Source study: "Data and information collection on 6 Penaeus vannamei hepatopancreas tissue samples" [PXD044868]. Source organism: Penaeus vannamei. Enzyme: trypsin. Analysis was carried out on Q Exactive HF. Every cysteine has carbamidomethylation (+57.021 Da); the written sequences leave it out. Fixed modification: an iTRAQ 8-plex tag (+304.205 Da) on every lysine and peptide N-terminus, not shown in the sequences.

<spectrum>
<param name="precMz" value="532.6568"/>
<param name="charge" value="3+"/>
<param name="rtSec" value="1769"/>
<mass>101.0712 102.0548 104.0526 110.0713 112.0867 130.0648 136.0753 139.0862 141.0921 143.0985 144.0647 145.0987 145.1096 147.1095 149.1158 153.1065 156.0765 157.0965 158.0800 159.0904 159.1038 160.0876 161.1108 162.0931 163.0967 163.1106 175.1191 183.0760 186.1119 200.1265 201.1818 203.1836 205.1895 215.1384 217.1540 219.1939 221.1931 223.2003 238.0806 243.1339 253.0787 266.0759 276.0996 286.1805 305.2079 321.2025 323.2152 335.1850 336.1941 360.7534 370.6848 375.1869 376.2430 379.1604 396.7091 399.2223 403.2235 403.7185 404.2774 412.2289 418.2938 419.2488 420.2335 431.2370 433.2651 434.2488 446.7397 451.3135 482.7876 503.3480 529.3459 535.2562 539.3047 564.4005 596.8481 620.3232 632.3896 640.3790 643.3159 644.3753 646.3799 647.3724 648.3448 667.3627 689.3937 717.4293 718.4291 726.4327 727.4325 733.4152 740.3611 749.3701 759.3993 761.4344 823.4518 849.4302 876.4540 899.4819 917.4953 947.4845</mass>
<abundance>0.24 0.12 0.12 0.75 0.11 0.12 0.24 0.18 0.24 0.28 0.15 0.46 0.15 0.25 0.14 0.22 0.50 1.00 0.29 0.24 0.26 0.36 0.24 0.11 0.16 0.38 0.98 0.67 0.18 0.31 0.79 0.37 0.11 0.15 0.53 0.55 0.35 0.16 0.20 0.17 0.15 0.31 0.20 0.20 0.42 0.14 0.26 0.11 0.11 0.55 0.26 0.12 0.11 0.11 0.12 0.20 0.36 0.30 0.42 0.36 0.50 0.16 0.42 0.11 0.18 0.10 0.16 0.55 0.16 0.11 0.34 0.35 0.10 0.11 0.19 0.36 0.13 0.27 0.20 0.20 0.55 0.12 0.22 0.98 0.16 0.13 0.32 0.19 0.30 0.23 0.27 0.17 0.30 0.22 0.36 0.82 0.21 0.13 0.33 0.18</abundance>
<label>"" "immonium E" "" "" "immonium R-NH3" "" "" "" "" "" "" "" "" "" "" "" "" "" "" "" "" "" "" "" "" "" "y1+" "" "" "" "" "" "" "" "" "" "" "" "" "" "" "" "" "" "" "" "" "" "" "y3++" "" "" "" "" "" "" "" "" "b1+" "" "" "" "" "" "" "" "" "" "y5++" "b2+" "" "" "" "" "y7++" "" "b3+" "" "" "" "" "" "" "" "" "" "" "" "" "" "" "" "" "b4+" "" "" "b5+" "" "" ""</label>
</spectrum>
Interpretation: VVEEDLKR
P(correct): 0.90
Chemical formula: C56[13C]14H122N18[15N]2O21
Precursor mass error: -1.1 ppm
Share of listed intensity explained: 11%
Cleavages seen: 6 of 7
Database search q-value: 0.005
Neutral mass: 1594.949 Da
Residues whose order the peaks leave open: L6-K7